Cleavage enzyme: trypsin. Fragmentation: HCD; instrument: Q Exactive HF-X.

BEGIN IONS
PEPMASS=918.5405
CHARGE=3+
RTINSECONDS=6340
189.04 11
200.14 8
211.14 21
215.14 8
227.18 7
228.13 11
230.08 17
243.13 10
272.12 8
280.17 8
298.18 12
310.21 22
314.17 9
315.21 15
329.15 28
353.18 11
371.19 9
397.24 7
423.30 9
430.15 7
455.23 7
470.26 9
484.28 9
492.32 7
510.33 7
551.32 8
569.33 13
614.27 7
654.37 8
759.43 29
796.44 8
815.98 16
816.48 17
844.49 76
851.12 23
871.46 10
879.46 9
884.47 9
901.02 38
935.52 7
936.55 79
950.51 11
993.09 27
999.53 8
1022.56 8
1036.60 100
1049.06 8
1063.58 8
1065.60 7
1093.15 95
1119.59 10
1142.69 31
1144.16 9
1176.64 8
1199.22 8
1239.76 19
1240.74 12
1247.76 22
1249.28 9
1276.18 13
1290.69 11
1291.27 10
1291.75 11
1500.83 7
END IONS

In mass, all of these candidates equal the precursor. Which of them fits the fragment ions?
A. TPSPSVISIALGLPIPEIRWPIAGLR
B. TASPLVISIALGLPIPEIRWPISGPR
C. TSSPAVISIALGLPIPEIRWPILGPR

TASPLVISIALGLPIPEIRWPISGPR, listed as B. Per candidate, the matched b and y ions number 5 for A, 15 for B and 1 for C.

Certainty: 99%
Fragment ions: internal PL at 211.14 | internal EI-CO at 215.14 | internal EI at 243.13 | internal SPL-H2O at 280.17 | internal SPL at 298.18 | internal PLV at 310.21 | internal SPLV at 397.24 | b5 at 470.26 | internal PLVIS at 510.33 | b6-H2O at 551.32 | b6 at 569.33 | y11++ at 654.37 | y13++ at 759.43 | y14++ at 815.98 | y14++ 13C at 816.48 | y15++ at 844.49 | y16++ at 901.02 | y17++ at 936.55 | y18++ at 993.09 | y19++ at 1036.60 | y20++ at 1093.15 | y21++ at 1142.69 | y22++ at 1199.22 | y23++ at 1247.76 | y11-NH3 at 1290.69 | y24++ at 1291.27 | y13-NH3 at 1500.83